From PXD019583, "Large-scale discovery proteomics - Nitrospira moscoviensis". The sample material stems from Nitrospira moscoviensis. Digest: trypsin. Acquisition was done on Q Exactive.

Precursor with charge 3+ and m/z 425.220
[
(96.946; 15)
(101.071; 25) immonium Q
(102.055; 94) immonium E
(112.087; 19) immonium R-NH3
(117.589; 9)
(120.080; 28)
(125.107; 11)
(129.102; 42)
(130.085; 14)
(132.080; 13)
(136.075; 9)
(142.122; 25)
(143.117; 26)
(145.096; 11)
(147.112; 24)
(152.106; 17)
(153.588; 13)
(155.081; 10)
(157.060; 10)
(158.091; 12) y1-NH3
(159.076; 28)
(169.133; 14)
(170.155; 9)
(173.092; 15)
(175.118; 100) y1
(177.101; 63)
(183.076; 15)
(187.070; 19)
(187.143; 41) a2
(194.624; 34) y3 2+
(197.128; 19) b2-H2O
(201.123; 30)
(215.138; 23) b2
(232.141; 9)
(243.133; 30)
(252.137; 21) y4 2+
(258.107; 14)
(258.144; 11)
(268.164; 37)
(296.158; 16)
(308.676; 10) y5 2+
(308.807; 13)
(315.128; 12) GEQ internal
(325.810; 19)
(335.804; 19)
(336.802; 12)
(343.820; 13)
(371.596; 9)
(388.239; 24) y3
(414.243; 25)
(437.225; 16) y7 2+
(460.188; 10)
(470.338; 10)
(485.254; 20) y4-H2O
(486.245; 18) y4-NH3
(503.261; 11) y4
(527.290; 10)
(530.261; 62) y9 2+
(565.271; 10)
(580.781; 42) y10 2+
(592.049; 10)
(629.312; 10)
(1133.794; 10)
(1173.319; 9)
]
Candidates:
1) LTGEQEIN[Deamidated]GRR | 99%
Calculated monoisotopic mass: 1272.6422 Da | Bonds covered: 7 of 10 | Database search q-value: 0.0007 | Protein match: Putative DNA mismatch repair protein, MutS family (NITMOv2_1078, A0A0K2G9H6) | Organism: Nitrospira moscoviensis | Measured neutral mass: 1272.638 Da | Stretches of unproven order: G3-E4, Q5-E6, G9-R10